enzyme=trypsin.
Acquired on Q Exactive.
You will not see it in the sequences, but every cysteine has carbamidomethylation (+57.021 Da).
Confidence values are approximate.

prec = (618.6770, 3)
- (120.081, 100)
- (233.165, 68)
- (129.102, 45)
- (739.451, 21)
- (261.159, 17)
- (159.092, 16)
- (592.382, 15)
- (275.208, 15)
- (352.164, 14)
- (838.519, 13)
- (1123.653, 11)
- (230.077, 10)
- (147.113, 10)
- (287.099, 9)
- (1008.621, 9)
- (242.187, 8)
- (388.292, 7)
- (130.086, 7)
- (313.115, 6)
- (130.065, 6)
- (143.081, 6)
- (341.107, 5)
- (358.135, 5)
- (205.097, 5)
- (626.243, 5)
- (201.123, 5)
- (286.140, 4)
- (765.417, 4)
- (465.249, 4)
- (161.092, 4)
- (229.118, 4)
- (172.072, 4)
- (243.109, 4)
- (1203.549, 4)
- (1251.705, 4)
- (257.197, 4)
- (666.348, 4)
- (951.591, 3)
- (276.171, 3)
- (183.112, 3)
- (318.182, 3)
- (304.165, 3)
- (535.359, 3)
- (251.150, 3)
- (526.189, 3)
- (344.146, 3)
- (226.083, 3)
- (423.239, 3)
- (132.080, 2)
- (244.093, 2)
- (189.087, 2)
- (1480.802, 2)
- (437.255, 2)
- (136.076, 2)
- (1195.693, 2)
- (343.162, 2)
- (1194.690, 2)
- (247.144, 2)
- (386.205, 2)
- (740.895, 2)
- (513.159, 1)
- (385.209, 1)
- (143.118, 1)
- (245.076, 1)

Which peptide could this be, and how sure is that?
LFIDNGADGLVFGFLKK
P(correct): 99%

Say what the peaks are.
120.081 [Imm-F], 233.165 [a_2+], 129.102 [y_1-H2O+], 739.451 [y_6+], 261.159 [b_2+], 592.382 [y_5+], 275.208 [y_2+], 352.164 [internal-FGF], 838.519 [y_7+], 1123.653 [y_10+], 230.077 [internal-DN], 147.113 [y_1+], 287.099 [internal-DNG], 1008.621 [y_9+], 242.187 [internal-LK], 388.292 [y_3+], 130.086 [y_1-NH3+], 358.135 [internal-DNGA], 205.097 [internal-FG], 201.123 [internal-ID-CO], 286.140 [internal-DGL], 465.249 [internal-FGFL], 229.118 [internal-ID], 172.072 [internal-NG], 243.109 [internal-NGA], 1251.705 [y_12+], 257.197 [y_2-H2O+], 318.182 [internal-GFL], 304.165 [internal-VFG], 535.359 [y_4+], 244.093 [internal-GAD], 1195.693 [y_11+ isotope], 343.162 [internal-IDN], 1194.690 [y_11+], 247.144 [internal-VF], 740.895 [y_14++], 385.209 [internal-DGLV]

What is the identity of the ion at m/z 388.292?
The ion y_3+ gives the peak at m/z 388.292; it corresponds to the last 3 residues (LKK), charge 1+.